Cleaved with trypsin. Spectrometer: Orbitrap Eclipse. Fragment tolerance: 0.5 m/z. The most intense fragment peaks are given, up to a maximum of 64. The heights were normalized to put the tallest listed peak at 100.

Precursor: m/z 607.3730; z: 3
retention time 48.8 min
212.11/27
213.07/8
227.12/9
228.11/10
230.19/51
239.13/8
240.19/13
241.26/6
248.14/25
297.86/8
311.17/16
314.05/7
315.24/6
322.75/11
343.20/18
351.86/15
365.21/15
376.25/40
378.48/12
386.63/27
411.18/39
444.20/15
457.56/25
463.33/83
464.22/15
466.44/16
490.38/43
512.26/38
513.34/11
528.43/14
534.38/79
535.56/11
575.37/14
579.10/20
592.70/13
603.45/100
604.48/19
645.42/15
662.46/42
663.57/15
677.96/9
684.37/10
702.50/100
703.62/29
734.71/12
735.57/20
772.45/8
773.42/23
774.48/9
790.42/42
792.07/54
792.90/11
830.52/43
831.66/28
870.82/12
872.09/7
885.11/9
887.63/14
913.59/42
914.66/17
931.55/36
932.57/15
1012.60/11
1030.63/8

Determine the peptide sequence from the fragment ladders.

The precursor ion at m/z 607.3730 carries charge 3+, so its neutral mass is 1819.097 Da.

y series, C-terminal end first, starting from the mass of water plus a proton (19.018):
y1 376.25: +357.23 = K(+229.16)
y2 463.33: +87.08 = S
y3 534.38: +71.05 = A
y4 662.46: +128.08 = Q
y5 790.42: +127.96 = Q
Last y ion to MH+: 1029.68 = an unresolved gap

b ladder, read from the N-terminal end, beginning with a proton (1.007):
b1 343.20: +342.19 = L/I with the terminal +229.16
b2 490.38: +147.18 = F
b3 603.45: +113.07 = L/I
b4 702.50: +99.05 = V
b5 830.52: +128.02 = Q
b6 931.55: +101.03 = T
b7 1030.63: +99.08 = V

The peptide matched here is [TMT6plex]-LFLVQTVQQASK[TMT6plex]; its mass is calculated as 1819.097 Da. The ladders do not distinguish L from I.

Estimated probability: 99%
Explained peaks: 376.25 [y1+], 463.33 [y2+], 534.38 [y3+], 662.46 [y4+], 790.42 [y5+], 343.20 [b1+], 490.38 [b2+], 603.45 [b3+], 702.50 [b4+], 830.52 [b5+], 931.55 [b6+], 466.44 [b6++], 1030.63 [b7+], 645.42 [y4-NH3+], 772.45 [y5-H2O+], 773.42 [y5-NH3+], 913.59 [b6-H2O+], 575.37 [a3+], 464.22 [y2+ isotope], 535.56 [y3+ isotope], 604.48 [b3+ isotope], 663.57 [y4+ isotope], 703.62 [b4+ isotope], 774.48 [y5-NH3+ isotope], 831.66 [b5+ isotope], 914.66 [b6-H2O+ isotope], 932.57 [b6+ isotope]